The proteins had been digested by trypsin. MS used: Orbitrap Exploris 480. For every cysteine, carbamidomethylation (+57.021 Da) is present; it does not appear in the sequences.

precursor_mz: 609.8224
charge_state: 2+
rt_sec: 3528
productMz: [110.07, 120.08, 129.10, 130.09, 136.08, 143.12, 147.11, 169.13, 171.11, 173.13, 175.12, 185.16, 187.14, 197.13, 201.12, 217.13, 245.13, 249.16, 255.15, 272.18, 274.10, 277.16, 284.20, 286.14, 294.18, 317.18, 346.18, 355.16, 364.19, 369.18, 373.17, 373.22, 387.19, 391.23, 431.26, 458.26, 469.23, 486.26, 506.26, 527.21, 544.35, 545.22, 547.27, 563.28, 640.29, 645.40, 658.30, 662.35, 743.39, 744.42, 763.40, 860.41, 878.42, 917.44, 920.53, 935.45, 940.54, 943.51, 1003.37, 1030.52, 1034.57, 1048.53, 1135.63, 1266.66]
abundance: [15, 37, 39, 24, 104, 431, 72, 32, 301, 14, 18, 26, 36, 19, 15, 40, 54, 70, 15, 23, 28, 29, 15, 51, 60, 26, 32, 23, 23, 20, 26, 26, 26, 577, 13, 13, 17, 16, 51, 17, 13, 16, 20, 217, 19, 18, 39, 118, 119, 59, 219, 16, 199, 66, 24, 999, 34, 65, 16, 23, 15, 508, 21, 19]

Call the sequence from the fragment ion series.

Since the precursor at m/z 609.8224 has charge 2+, its neutral mass is 1217.630 Da.

y series, reading in from the C-terminus, initial value water plus a proton (19.018):
y1 147.11: +128.09 = K
y2 294.18: +147.07 = F
y3 391.23: +97.05 = P
y4 506.26: +115.03 = D
y5 563.28: +57.02 = G
y6 662.35: +99.07 = V
y7 763.40: +101.05 = T
y8 878.42: +115.02 = D
y9 935.45: +57.03 = G
y10 1048.53: +113.08 = L/I
Last y -> MH+ (whole peptide): 170.11 = tentatively A + V, or G + L/I, order unknown

b ladder, starting at 1.007 for a proton, read from the N-terminus:
b2 171.11: +170.10 = tentatively A + V, or G + L/I, order unknown
b3 284.20: +113.09 = L/I

Combined: {170.10}LGDTVGDPFK. These steps give only the mass of each gap. Any L could be I.

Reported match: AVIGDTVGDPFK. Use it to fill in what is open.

The gap of 170.10 is AV, calculated 170.106.
The peptide's calculated mass is 1217.629 Da.

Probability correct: 0.99
Explained peaks: {"935.45": "y9", "391.23": "y3", "1048.53": "y10", "143.12": "a2", "171.11": "b2", "763.40": "y7", "563.28": "y5", "878.42": "y8", "662.35": "y6", "147.11": "y1", "917.44": "y9-H2O", "294.18": "y2", "245.13": "internal PF", "286.14": "internal IGD", "506.26": "y4", "217.13": "internal PF-CO", "129.10": "y1-H2O", "120.08": "F immonium", "277.16": "y2-NH3", "274.10": "internal GDT", "373.17": "internal GDTV", "373.22": "y3-H2O", "387.19": "internal IGDT", "130.09": "y1-NH3", "1030.52": "y10-H2O", "369.18": "internal VGDP", "860.41": "y8-H2O", "201.12": "internal TV", "284.20": "b3", "173.13": "internal TV-CO"}